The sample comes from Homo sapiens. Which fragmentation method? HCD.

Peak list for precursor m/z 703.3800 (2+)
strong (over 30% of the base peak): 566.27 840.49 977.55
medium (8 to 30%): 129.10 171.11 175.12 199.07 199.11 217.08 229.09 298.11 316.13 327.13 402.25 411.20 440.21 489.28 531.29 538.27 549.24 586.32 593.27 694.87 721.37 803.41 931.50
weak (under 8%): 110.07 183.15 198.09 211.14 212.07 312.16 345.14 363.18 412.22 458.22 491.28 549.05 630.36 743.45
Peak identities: y(1)+ (175.12); y(3)+ (402.25); y(4)+ (531.29); y(5)+ (630.36); y(6)+ (743.45); y(7)+ (840.49); y(8)+ (977.55); y(8)++ (489.28); b(2)+ (229.09); b(3)+ (316.13); b(5)+ (566.27); b(2)-NH3+ (212.07); b(3)-H2O+ (298.11); b(4)-H2O+ (411.20); b(5)-NH3+ (549.24); a(5)+ (538.27); precursor-NH3++ (694.87); internal PL-CO (183.15); internal PL (211.14); immonium H (110.07)
Call: NNSIHPLVEVQR
Confidence: almost certain
PTMs: none | Mass error: -1.4 ppm | Intensity explained: 63% | Bonds covered: 9 of 11